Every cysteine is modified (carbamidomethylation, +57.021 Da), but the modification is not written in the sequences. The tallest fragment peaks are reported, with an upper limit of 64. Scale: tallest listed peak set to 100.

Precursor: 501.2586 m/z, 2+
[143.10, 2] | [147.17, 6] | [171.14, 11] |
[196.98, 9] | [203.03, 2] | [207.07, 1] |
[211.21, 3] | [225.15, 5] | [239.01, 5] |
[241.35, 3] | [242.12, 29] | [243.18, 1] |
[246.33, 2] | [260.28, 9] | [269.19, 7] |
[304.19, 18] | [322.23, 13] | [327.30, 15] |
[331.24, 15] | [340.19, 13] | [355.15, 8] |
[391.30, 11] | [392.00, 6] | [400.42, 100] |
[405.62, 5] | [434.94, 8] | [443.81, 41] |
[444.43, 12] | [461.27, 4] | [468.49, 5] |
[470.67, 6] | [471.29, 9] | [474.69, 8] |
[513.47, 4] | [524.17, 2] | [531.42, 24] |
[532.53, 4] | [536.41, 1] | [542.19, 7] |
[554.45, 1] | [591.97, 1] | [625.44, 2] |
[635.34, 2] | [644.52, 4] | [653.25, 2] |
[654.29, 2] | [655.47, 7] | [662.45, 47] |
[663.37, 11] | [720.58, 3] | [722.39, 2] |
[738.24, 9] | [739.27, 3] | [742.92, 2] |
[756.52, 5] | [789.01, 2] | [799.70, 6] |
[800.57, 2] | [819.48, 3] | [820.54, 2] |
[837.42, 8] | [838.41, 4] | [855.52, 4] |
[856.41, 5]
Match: N[Deamidated]SHMALTVK
Conf.: 99%
Modifications: deamidation on N1
Formula: C42H72N12O14S
Explained intensity: 57%
Bonds covered: 8 of 8
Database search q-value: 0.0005
Protein match: Cell wall-associated protease (wprA, P54423)
Residues: 72-80
Neutral mass: 1000.503 Da
Fragment annotation:
[143.10, 2] [?] | [147.17, 6] [y1] | [171.14, 11] [?] |
[196.98, 9] [?] | [203.03, 2] [?] | [207.07, 1] [?] |
[211.21, 3] [?] | [225.15, 5] [?] | [239.01, 5] [?] |
[241.35, 3] [?] | [242.12, 29] [?] | [243.18, 1] [?] |
[246.33, 2] [y2] | [260.28, 9] [?] | [269.19, 7] [?] |
[304.19, 18] [?] | [322.23, 13] [b3-H2O] | [327.30, 15] [?] |
[331.24, 15] [?] | [340.19, 13] [b3] | [355.15, 8] [?] |
[391.30, 11] [y7-H2O++] | [392.00, 6] [?] | [400.42, 100] [y7++] |
[405.62, 5] [?] | [434.94, 8] [y8-H2O++] | [443.81, 41] [y8++] |
[444.43, 12] [?] | [461.27, 4] [?] | [468.49, 5] [?] |
[470.67, 6] [?] | [471.29, 9] [b4] | [474.69, 8] [?] |
[513.47, 4] [y5-H2O] | [524.17, 2] [?] | [531.42, 24] [y5] |
[532.53, 4] [y5 13C] | [536.41, 1] [?] | [542.19, 7] [b5] |
[554.45, 1] [?] | [591.97, 1] [?] | [625.44, 2] [?] |
[635.34, 2] [?] | [644.52, 4] [y6-H2O] | [653.25, 2] [?] |
[654.29, 2] [?] | [655.47, 7] [b6] | [662.45, 47] [y6] |
[663.37, 11] [y6 13C] | [720.58, 3] [?] | [722.39, 2] [?] |
[738.24, 9] [?] | [739.27, 3] [?] | [742.92, 2] [?] |
[756.52, 5] [b7] | [789.01, 2] [?] | [799.70, 6] [?] |
[800.57, 2] [?] | [819.48, 3] [?] | [820.54, 2] [?] |
[837.42, 8] [b8-H2O] | [838.41, 4] [?] | [855.52, 4] [b8] |
[856.41, 5] [?]

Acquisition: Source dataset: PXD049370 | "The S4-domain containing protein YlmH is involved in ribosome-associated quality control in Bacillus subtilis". Sample: Bacillus subtilis subsp. subtilis str. 168. Conditions of this sample: strain: 168; material: cells; medium: LB; extract: anti-FLAG affinity pull-down, in-gel tryptic digest. The digestion used trypsin. Source instrument: Q Exactive Plus. Expect fragment mass errors of up to 0.5 m/z.